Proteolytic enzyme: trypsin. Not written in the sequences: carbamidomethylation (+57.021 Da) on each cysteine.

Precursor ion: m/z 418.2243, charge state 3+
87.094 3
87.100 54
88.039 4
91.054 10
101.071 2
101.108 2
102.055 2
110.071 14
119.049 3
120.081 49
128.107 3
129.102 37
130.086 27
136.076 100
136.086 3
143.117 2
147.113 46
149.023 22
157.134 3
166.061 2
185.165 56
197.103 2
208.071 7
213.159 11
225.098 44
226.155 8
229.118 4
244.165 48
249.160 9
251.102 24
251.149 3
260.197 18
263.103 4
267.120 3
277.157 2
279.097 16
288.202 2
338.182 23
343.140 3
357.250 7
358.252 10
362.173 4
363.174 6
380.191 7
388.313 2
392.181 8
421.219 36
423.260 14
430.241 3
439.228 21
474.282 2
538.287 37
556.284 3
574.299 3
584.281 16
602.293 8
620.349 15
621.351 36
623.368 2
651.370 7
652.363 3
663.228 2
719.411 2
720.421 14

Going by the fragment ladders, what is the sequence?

The precursor has m/z 418.2243 and charge 3+, which gives a neutral mass of 1251.651 Da.

Series: y; read from: C-terminus; start: water plus a proton (19.018):
y1 147.113: +128.095 = K
y2 260.197: +113.084 = L/I
y3 423.260: +163.063 = Y
y4 538.287: +115.027 = D
y5 651.370: +113.083 = L/I
Delta mass, final y ion to intact peptide (MH+): 601.29 = a stretch that the mass alone does not identify

Reading from the N-terminal end, the b series starts at a proton (1.007):
b2 225.098: +224.091 = a gap, perhaps H + S
b3 338.182: +113.084 = L/I
b4 439.228: +101.046 = T
b5 602.293: +163.065 = Y

Together the steps give (224.091 Da)LTYLDYLK, with each open stretch written as its mass. Read L as L or I.

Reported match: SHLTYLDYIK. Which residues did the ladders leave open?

SH weighs 224.091, for the gap of 224.091.
Peptide mass: 1251.650 Da (calculated).

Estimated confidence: secure
Peak assignments: 147.11 [y1 +K], 260.20 [y2 +I], 423.26 [y3 +Y], 538.29 [y4 +D], 651.37 [y5 +L], 225.10 [b2 +SH], 338.18 [b3 +L], 439.23 [b4 +T], 602.29 [b5 +Y], 129.10 [y1-H2O], 130.09 [y1-NH3], 421.22 [b4-H2O], 584.28 [b5-H2O], 197.10 [a2], 574.30 [a5], 229.12 [int(LD)], 249.16 [int(YL-CO)], 251.10 [int(DY-CO)], 251.15 [int(HL)], 277.16 [int(YL)], 279.10 [int(DY)], 392.18 [int(YLD)], 88.04 [D immonium], 101.11 [K immonium], 110.07 [H immonium], 136.08 [Y immonium]